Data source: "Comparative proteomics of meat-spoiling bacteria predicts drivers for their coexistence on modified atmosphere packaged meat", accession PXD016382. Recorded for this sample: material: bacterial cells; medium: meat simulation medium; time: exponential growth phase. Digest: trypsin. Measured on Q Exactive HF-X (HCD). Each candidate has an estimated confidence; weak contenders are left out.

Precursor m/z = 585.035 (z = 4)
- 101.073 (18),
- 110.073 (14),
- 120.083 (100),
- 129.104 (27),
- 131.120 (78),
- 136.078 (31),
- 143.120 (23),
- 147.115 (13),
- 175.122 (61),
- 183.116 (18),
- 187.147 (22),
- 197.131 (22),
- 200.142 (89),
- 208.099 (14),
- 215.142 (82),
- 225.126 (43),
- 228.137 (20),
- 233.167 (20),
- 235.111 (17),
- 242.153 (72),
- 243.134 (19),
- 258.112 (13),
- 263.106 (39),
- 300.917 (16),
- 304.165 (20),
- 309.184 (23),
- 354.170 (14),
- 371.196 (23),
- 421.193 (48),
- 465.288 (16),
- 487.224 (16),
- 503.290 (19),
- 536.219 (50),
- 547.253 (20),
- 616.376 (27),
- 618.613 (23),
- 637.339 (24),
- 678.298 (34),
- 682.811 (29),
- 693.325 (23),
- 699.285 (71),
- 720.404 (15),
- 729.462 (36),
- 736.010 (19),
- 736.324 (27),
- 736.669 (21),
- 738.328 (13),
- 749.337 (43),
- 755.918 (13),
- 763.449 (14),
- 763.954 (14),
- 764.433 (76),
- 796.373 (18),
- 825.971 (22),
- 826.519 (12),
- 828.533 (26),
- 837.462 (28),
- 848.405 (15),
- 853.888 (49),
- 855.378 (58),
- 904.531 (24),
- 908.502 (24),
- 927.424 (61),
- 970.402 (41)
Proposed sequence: LQELFDVQHEKN[Deamidated]GVYDMDR 99%
Mods: deamidation on N12 | Molecular formula: C101H153N27O35S | Calculated mass: 2336.0743 Da | Source protein: Formate acetyltransferase (pflB, A0AAW8RFT6) | Residues: 50-68 | Measured neutral mass: 2336.111 Da | Order not shown by the fragments: L1-Q2, V7-Q8, H9-K11, G13-V14, M17-D18
Identified fragments:
mz,ion
175.122,y1
421.193,y3
536.219,y4
699.285,y5
855.378,y7
970.402,y8
682.811,y11^2
796.373,y13^2
853.888,y14^2
927.424,y15^2
618.613,y15^3
242.153,b2
371.196,b3
738.328,y12-17^2
225.126,b2-17
354.170,b3-17
200.142,int VQ-28
228.137,int VQ
235.111,int FD-28
258.112,int QE
263.106,int FD
101.073,immonium Q
110.073,immonium H
120.083,immonium F
136.078,immonium Y